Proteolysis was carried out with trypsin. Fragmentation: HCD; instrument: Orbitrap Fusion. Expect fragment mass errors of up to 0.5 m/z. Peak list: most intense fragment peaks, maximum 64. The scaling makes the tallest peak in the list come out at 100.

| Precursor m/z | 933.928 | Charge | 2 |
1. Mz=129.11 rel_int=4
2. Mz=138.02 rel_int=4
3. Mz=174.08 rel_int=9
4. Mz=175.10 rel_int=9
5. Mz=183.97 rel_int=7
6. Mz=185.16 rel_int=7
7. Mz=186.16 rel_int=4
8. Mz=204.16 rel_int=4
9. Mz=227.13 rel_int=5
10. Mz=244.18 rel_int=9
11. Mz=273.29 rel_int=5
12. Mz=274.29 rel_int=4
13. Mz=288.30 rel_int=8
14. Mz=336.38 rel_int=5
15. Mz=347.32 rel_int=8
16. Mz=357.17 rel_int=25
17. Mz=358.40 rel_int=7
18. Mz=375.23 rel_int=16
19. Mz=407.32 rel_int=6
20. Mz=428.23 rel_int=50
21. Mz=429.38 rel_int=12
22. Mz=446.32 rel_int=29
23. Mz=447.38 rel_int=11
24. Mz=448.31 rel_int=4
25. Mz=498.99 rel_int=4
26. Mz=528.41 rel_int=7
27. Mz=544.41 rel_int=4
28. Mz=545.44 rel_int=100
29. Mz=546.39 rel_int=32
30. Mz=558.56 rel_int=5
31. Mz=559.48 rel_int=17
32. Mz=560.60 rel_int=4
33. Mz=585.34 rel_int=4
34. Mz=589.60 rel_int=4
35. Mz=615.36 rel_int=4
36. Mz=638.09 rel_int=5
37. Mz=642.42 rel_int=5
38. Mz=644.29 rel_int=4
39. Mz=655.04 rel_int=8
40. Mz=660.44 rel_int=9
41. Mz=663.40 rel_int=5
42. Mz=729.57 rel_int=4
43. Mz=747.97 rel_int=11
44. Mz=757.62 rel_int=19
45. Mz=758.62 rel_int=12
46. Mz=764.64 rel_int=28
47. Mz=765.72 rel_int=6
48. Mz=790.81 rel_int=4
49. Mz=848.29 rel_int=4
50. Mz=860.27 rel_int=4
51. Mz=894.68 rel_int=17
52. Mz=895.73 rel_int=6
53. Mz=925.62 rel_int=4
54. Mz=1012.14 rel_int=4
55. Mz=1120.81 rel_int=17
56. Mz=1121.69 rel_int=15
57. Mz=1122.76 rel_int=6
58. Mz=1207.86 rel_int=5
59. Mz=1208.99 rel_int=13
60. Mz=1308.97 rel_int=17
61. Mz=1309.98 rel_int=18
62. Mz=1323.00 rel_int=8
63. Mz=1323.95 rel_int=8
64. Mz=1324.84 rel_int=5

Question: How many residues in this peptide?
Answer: 16 residues long.

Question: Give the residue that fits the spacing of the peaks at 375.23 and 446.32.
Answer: The difference is 71.09, which corresponds to alanine (A), residue mass 71.04.

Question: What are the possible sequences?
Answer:
1) (ac)-MNSAITSPEHPDPSWR | 99%

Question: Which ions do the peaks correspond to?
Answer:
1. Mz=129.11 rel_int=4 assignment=n/a
2. Mz=138.02 rel_int=4 assignment=n/a
3. Mz=174.08 rel_int=9 assignment=b1
4. Mz=175.10 rel_int=9 assignment=y1
5. Mz=183.97 rel_int=7 assignment=n/a
6. Mz=185.16 rel_int=7 assignment=n/a
7. Mz=186.16 rel_int=4 assignment=n/a
8. Mz=204.16 rel_int=4 assignment=n/a
9. Mz=227.13 rel_int=5 assignment=n/a
10. Mz=244.18 rel_int=9 assignment=n/a
11. Mz=273.29 rel_int=5 assignment=n/a
12. Mz=274.29 rel_int=4 assignment=n/a
13. Mz=288.30 rel_int=8 assignment=b2
14. Mz=336.38 rel_int=5 assignment=n/a
15. Mz=347.32 rel_int=8 assignment=a3
16. Mz=357.17 rel_int=25 assignment=b3-H2O
17. Mz=358.40 rel_int=7 assignment=n/a
18. Mz=375.23 rel_int=16 assignment=b3
19. Mz=407.32 rel_int=6 assignment=n/a
20. Mz=428.23 rel_int=50 assignment=b4-H2O
21. Mz=429.38 rel_int=12 assignment=n/a
22. Mz=446.32 rel_int=29 assignment=b4
23. Mz=447.38 rel_int=11 assignment=b4 M+1
24. Mz=448.31 rel_int=4 assignment=n/a
25. Mz=498.99 rel_int=4 assignment=n/a
26. Mz=528.41 rel_int=7 assignment=y4-NH3
27. Mz=544.41 rel_int=4 assignment=n/a
28. Mz=545.44 rel_int=100 assignment=y4
29. Mz=546.39 rel_int=32 assignment=y4 M+1
30. Mz=558.56 rel_int=5 assignment=n/a
31. Mz=559.48 rel_int=17 assignment=b5
32. Mz=560.60 rel_int=4 assignment=b5 M+1
33. Mz=585.34 rel_int=4 assignment=n/a
34. Mz=589.60 rel_int=4 assignment=n/a
35. Mz=615.36 rel_int=4 assignment=n/a
36. Mz=638.09 rel_int=5 assignment=n/a
37. Mz=642.42 rel_int=5 assignment=n/a
38. Mz=644.29 rel_int=4 assignment=n/a
39. Mz=655.04 rel_int=8 assignment=y11++
40. Mz=660.44 rel_int=9 assignment=y5 or b6
41. Mz=663.40 rel_int=5 assignment=n/a
42. Mz=729.57 rel_int=4 assignment=b7-H2O
43. Mz=747.97 rel_int=11 assignment=n/a
44. Mz=757.62 rel_int=19 assignment=y6
45. Mz=758.62 rel_int=12 assignment=y6 M+1
46. Mz=764.64 rel_int=28 assignment=n/a
47. Mz=765.72 rel_int=6 assignment=n/a
48. Mz=790.81 rel_int=4 assignment=y14++
49. Mz=848.29 rel_int=4 assignment=n/a
50. Mz=860.27 rel_int=4 assignment=n/a
51. Mz=894.68 rel_int=17 assignment=y7
52. Mz=895.73 rel_int=6 assignment=y7 M+1
53. Mz=925.62 rel_int=4 assignment=n/a
54. Mz=1012.14 rel_int=4 assignment=n/a
55. Mz=1120.81 rel_int=17 assignment=y9
56. Mz=1121.69 rel_int=15 assignment=n/a
57. Mz=1122.76 rel_int=6 assignment=n/a
58. Mz=1207.86 rel_int=5 assignment=n/a
59. Mz=1208.99 rel_int=13 assignment=n/a
60. Mz=1308.97 rel_int=17 assignment=y11
61. Mz=1309.98 rel_int=18 assignment=n/a
62. Mz=1323.00 rel_int=8 assignment=n/a
63. Mz=1323.95 rel_int=8 assignment=n/a
64. Mz=1324.84 rel_int=5 assignment=n/a

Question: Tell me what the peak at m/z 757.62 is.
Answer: The peak at m/z 757.62 is the ion y6, which here means the last 6 residues (PDPSWR), charge 1+.

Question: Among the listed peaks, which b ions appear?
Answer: b1, b2, b3, b4 and b5.

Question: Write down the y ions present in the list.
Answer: y1, y4, y6, y7, y9, y11 and y14.